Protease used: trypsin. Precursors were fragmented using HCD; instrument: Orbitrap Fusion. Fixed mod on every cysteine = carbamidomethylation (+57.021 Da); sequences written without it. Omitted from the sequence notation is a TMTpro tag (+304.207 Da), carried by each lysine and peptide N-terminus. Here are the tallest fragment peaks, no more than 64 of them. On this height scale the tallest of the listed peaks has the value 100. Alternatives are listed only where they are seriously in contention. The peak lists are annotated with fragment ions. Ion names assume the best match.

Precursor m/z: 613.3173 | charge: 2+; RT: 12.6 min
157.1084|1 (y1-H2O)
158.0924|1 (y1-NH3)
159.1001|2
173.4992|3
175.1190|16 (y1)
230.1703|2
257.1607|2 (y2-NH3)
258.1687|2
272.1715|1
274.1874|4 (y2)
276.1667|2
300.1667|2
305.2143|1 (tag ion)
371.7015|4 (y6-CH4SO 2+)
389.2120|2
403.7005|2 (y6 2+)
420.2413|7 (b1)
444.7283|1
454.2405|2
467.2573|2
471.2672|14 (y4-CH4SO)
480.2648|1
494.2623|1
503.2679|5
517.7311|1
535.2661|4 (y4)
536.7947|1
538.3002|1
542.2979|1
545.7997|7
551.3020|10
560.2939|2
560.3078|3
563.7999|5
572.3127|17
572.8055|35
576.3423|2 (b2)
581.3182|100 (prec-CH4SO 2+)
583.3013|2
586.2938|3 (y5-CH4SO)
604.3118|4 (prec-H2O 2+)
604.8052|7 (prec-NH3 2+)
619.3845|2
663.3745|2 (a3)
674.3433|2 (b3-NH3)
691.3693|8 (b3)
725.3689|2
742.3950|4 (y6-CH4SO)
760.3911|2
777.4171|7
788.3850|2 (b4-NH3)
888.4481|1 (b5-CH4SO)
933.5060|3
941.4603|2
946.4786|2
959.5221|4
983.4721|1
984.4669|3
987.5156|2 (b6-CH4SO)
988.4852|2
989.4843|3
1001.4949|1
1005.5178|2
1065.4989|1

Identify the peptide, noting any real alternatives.
1) DRDNM(ox)VR, 95%

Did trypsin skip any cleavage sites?
The missed-cleavage count is 1, with no cut after R2.

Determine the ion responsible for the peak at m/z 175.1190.
The ion y1 accounts for m/z 175.1190: the last residue (R), charge 1+.

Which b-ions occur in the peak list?
b1, b2 and b3.